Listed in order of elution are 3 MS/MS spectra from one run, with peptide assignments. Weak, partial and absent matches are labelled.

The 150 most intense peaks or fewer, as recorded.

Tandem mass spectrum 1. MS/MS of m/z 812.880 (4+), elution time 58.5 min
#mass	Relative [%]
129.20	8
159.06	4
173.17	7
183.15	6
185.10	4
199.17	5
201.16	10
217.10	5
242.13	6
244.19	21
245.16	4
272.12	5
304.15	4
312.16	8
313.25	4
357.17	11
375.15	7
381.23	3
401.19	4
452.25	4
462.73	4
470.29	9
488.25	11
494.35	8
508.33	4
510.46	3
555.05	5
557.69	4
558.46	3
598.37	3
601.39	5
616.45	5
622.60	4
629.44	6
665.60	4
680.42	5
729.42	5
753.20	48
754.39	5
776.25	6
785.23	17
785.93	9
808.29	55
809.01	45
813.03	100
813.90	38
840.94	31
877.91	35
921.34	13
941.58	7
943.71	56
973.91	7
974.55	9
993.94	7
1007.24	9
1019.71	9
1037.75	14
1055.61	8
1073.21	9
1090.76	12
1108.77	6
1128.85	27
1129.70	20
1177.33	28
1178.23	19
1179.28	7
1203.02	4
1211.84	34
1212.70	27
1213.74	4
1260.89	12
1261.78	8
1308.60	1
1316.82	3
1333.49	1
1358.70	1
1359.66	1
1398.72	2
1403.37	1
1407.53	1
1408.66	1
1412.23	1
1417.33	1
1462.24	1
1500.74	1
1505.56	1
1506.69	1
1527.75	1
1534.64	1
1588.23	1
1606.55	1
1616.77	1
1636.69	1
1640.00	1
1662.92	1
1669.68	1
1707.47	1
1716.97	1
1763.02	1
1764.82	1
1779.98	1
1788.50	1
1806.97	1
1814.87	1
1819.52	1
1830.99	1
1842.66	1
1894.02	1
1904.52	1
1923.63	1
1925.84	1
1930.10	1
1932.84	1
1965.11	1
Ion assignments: y2 +PK = 244.19, y3 +H = 381.23, y4 +L = 494.35, y8^2 = 508.33, y9^2 +V = 557.69, y10^2 +E = 622.60, y11 +D = 1358.70, y19^2 = 1128.85, y21^2 +PS(ph) = 1260.89, y21^3 = 840.94, y23^3 +LQ = 921.34, b2 +IS = 201.16, b5 +ESA = 488.25, b6 +L = 601.39, b7 +Q = 729.42, y1-H2O = 129.20, y20-H2O^2 = 1203.02, b2-H2O = 183.15, b3-H2O = 312.16, b5-H2O = 470.29, b20-H2O^2 = 1108.77, a2 = 173.17, y21-H3PO4^2 or y20^2 = 1211.84, y11 isotope = 1359.66
Rank 1: ISESALQPS(ph)PPPRGDYDDEVFMKDLHPK
P(correct): 65%
Runners-up: ISESALQPSPPPRGDY(ph)DDEVFMKDLHPK - 25%
Protein match: Protein Shroom3 (Shroom3, Q9QXN0)
Measured neutral mass: 3247.491 Da

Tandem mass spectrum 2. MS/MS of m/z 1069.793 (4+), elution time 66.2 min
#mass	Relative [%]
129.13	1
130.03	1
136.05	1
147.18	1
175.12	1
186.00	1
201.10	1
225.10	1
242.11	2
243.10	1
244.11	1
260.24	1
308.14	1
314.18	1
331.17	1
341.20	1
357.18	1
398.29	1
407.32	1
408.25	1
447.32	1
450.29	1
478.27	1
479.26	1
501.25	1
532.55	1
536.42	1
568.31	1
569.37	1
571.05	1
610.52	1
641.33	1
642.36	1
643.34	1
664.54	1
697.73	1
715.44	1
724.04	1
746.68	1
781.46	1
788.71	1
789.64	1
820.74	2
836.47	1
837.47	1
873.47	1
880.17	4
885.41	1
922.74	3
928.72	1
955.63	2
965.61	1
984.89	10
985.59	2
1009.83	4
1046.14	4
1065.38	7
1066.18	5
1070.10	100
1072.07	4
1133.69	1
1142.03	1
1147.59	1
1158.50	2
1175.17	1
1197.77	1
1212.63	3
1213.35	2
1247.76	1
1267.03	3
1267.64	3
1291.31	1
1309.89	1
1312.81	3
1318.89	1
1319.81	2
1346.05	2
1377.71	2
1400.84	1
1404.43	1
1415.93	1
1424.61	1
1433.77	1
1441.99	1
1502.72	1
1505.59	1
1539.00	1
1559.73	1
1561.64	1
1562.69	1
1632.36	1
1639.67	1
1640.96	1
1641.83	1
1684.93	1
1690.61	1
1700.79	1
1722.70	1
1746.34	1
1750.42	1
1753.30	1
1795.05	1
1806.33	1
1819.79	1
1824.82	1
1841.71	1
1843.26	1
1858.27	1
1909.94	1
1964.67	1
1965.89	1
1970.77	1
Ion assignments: y1 +K = 147.18, y2 +I = 260.24, y3 +F = 407.32, y4 +E = 536.42, y5 +K = 664.54, y7 +TA = 836.47, y8 +Q(deam) = 965.61, y12^2 = 697.73, y20^2 = 1133.69, y21^2 +K = 1197.77, y23^2 +SH = 1309.89, y25^2 +LV = 1415.93, y31^3 = 1158.50, y32^3 +Y = 1212.63, y33^3 +Y = 1267.03, y34^3 +H = 1312.81, y35^3 +V = 1346.05, b2 +IQ = 242.11, b3 +V = 341.20, b4 +H = 478.27, b5 +Y = 641.33, b10^2 = 610.52, b12^2 +VQ = 724.04, b24^3 = 928.72, b25^2 +V = 1441.99, b30^3 = 1147.59, b33^3 +TAK = 1247.76, y1-H2O = 129.13, b2-NH3 = 225.10, b20-H2O^2 = 1175.17, a4 = 450.29, b26-H2O^3 or b26-NH3^3 = 984.89, precursor-H2O^4 = 1065.38, imm Y = 136.05, b4 isotope = 479.26
Rank 1: IQVHYYEDGNVQLVSHKDIQDSLTVSNEVQ(deam)TAKEFIK
P(correct): 90%
Runners-up: IQVHYYEDGNVQLVSHKDIQDSLTVSN(deam)EVQTAKEFIK - 5%
Monoisotopic mass: 4275.1335 Da
Backbone bonds with an ion: 19 of 36
Protein match: F-actin-capping protein subunit alpha-2 (Capza2, P47754)
Measured neutral mass: 4275.143 Da

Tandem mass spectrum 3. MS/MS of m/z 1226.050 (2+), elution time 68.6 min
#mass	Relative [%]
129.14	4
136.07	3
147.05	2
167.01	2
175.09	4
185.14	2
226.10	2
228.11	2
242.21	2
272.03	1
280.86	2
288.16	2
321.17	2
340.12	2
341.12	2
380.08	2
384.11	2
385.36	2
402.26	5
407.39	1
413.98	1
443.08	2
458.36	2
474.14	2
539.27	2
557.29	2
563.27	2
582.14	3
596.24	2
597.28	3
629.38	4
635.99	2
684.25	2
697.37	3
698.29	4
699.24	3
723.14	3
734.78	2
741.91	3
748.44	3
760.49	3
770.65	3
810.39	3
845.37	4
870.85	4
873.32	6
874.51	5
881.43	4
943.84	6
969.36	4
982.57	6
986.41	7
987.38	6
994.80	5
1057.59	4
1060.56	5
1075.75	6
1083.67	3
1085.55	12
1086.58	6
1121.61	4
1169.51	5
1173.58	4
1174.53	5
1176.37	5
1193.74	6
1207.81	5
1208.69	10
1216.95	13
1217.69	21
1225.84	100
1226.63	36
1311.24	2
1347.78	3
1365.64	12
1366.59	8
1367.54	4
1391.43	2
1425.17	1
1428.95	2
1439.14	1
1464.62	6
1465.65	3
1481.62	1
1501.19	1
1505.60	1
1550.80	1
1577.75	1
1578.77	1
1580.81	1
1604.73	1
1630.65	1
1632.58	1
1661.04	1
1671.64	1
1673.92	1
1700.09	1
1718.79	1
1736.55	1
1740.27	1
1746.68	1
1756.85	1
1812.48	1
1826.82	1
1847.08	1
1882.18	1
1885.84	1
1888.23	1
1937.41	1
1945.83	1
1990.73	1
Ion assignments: y1 +R = 175.09, y2 +L = 288.16, y3 +N = 402.26, y5 +NI = 629.38, y6 +M = 760.49, y8 +NW = 1060.56, y11 +SCD = 1365.64, y12 +V = 1464.62, y13 +L = 1577.75, y18^2 = 1075.75, b11 = 1173.58, b13 +CD = 1391.43, b14 +N = 1505.60, b9-H2O = 969.36, b15-H2O = 1673.92, precursor-H2O^2 = 1216.95, imm Y = 136.07, y11 isotope = 1366.59, y12 isotope = 1465.65, y13 isotope = 1578.77
Rank 1: N(deam)GETYNGHLVSCDNWMNINLR
P(correct): 55%
Runners-up: NGETYN(deam)GHLVSCDNWMNINLR - 35%
Protein match: U6 snRNA-associated Sm-like protein LSm4 (Lsm4, Q9QXA5)
Measured neutral mass: 2450.085 Da

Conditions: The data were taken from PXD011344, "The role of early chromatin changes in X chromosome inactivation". The analysed material came from Mus musculus. Experimental condition: strain: TX1072 female embryonic stem cell line or derived clone; material: embryonic stem cell nuclear extract; extract: anti-FLAG immunoprecipitation, on-bead digest. Digestion protease: trypsin. MS2 spectra: HCD, acquired on Orbitrap Fusion. MS2 resolution: low (0.5 m/z tolerance).